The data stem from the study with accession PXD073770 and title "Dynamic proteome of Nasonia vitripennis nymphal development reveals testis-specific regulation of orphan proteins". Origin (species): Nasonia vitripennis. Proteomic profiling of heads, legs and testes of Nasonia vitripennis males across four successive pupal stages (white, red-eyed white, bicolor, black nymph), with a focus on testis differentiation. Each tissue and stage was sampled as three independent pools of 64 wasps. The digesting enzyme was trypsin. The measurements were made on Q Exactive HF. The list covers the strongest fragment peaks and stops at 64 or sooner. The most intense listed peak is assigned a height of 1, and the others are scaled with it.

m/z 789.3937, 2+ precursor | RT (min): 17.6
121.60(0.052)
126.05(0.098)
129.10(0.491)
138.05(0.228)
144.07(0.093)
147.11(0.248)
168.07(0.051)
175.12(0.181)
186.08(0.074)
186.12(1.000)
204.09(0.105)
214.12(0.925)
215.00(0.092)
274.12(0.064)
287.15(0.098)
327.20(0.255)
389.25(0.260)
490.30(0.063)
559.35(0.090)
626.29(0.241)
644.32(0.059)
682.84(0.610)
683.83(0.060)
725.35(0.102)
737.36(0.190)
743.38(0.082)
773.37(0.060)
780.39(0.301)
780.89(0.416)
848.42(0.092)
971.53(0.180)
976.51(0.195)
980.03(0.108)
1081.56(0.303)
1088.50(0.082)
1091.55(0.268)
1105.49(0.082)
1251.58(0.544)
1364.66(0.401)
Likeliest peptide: NVIC[Carbamidomethyl]DKC[Carbamidomethyl]EGIGGKK
Chance of being right: 99%
Alternatives: none close
Molecular formula: C64H112N20O22S2
Intensity explained: 72%
Bonds covered: 8 of 13
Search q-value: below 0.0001
From protein: Uncharacterized protein (A0A7M7T8T3)
Protein's organism: Nasonia vitripennis
Measured neutral mass: 1576.773 Da
Interpreted peaks: 186.12 a_2, 214.12 b_2, 682.84 y_12^2, 1251.58 y_11, 129.10 y_1-H2O, 780.89 precursor-NH3^2, 1364.66 y_12, 780.39 precursor-H2O^2, 1091.55 y_10, 389.25 y_4, 327.20 b_3, 147.11 y_1, 626.29 y_11^2, 976.51 y_9, 848.42 y_8, 559.35 y_6, 274.12 IC[Carbamidomethyl] internal